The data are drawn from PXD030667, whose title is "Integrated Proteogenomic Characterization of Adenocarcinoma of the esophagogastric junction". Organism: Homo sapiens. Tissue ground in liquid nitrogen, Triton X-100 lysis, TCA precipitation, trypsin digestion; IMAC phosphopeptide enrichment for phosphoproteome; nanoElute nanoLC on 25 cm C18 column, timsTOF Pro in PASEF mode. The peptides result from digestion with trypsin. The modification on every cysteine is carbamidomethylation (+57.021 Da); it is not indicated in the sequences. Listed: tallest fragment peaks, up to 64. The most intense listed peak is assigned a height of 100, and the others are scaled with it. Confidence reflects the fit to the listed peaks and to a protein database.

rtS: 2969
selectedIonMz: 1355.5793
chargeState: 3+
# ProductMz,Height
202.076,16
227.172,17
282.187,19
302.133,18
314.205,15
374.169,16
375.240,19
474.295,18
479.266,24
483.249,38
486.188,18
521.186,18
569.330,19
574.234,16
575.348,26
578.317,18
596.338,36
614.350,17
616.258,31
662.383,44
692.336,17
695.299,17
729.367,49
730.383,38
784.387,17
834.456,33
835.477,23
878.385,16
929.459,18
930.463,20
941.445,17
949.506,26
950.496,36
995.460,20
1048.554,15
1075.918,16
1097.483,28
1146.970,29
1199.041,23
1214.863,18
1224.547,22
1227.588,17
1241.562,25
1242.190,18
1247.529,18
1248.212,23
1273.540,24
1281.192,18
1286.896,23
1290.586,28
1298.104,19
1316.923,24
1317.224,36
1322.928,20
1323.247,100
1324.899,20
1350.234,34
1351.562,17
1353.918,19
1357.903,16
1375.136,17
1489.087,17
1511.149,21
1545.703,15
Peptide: LLSNSVDAECEGGST(ph)PRPPEDALSGDS(ph)DVDTASTVSLR - 15% / LLSNSVDAECEGGST(ph)PRPPEDALS(ph)GDSDVDTASTVSLR - 15% / LLSNSVDAECEGGS(ph)TPRPPEDALSGDS(ph)DVDTASTVSLR - 15% / LLSNSVDAECEGGS(ph)TPRPPEDALS(ph)GDSDVDTASTVSLR - 15% / none of these - 40%
Explained peaks, taking the likeliest candidate: 227.172 b2 | 302.133 int. SVD | 314.205 b3 | 375.240 y3 | 474.295 y4 | 575.348 y5 | 596.338 b6-H2O | 614.350 b6 | 662.383 y6 | 692.336 int. PRPPED | 729.367 b7 | 834.456 y8 | 878.385 b17-H3PO4++ | 929.459 b9 | 930.463 b9 isotope | 949.506 y9 | 1048.554 y10 | 1097.483 b21-H3PO4++ | 1224.547 y23-NH3++ | 1273.540 b24-NH3++ | 1322.928 prec-H3PO4+++ | 1375.136 y27-H3PO4++